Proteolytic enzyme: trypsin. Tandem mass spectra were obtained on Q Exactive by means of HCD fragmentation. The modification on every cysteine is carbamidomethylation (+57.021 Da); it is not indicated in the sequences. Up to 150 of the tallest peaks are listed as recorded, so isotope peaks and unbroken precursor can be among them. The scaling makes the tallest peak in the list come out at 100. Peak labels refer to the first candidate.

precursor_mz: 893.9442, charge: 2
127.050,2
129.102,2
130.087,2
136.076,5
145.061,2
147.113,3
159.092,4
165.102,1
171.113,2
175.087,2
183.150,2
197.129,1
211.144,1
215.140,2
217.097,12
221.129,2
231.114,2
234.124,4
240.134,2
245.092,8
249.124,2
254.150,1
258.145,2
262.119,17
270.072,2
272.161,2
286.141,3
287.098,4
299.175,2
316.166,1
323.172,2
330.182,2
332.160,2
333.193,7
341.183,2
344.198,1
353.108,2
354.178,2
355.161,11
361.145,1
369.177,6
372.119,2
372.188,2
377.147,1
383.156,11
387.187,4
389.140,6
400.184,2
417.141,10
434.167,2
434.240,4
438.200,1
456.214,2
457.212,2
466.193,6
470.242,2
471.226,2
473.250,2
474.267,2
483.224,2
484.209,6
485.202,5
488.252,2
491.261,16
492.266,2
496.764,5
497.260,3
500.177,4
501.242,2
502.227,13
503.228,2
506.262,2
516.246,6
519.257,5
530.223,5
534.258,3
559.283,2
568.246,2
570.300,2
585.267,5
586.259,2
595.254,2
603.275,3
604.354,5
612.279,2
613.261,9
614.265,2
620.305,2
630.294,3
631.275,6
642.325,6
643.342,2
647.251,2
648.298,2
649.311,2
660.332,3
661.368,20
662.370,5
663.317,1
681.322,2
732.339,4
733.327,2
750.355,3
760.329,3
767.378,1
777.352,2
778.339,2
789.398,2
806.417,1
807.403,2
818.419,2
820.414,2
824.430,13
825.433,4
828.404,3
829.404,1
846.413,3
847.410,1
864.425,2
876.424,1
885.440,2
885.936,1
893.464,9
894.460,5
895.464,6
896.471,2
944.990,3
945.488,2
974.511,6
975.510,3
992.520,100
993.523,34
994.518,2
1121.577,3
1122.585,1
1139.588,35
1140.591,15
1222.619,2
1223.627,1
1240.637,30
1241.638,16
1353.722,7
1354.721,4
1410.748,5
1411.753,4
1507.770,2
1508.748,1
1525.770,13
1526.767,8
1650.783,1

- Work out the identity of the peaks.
  147.113 (y1 +K), 333.193 (y2 +W), 434.240 (y3 +T), 491.261 (y4 +G), 661.368 (y6 +GL), 824.430 (y7 +Y), 992.520 (y9 +PA), 496.764 (y9 2+), 1139.588 (y10 +F), 570.300 (y10 2+), 1240.637 (y11 +T), 1353.722 (y12 +L), 1410.748 (y13 +G), 1525.770 (y14 +N[+0.9840]), 820.414 (y15 2+ +N), 262.119 (b2 +FN), 377.147 (b3 +N[+0.9840]), 434.167 (b4 +G), 648.298 (b6 +LT), 129.102 (y1-H2O), 130.087 (y1-NH3), 316.166 (y2-NH3), 473.250 (y4-H2O), 806.417 (y7-H2O), 807.403 (y7-NH3), 974.511 (y9-H2O), 488.252 (y9-NH3 2+), 1121.577 (y10-H2O), 1222.619 (y11-H2O), 1507.770 (y14-H2O), 1508.748 (y14-NH3), 245.092 (b2-NH3), 417.141 (b4-NH3), 530.223 (b5-NH3), 630.294 (b6-H2O), 631.275 (b6-NH3), 777.352 (b7-H2O), 778.339 (b7-NH3), 234.124 (a2), 620.305 (a6), 171.113 (internal GL), 197.129 (internal LT-H2O), 215.140 (internal LT), 221.129 (internal TF-CO), 231.114 (internal TF-H2O), 249.124 (internal TF), 254.150 (internal GLT-H2O), 272.161 (internal GLT), 286.141 (internal N[+0.9840]GL), 287.098 (internal NN[+0.9840]G), 332.160 (internal PAY), 387.187 (internal N[+0.9840]GLT), 400.184 (internal NN[+0.9840]GL), 136.076 (Y immonium), 159.092 (W immonium), 492.266 (y4 isotope), 662.370 (y6 isotope), 825.433 (y7 isotope), 975.510 (y9-H2O isotope), 993.523 (y9 isotope), 994.518 (y9 2nd isotope), 1122.585 (y10-H2O isotope), 1140.591 (y10 isotope), 1223.627 (y11-H2O isotope), 1241.638 (y11 isotope), 1354.721 (y12 isotope), 1411.753 (y13 isotope), 1526.767 (y14 isotope)

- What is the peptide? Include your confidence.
  FNN[+0.9840]GLTFPAYGLGTWK
Chance of being right: 99%

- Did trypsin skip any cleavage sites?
  Missed sites: 0.

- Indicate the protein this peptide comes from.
  NADP-dependent oxidoreductase domain-containing protein (PSYICH_LOCUS6027, A0A9P0CJZ4), residues 9 to 24.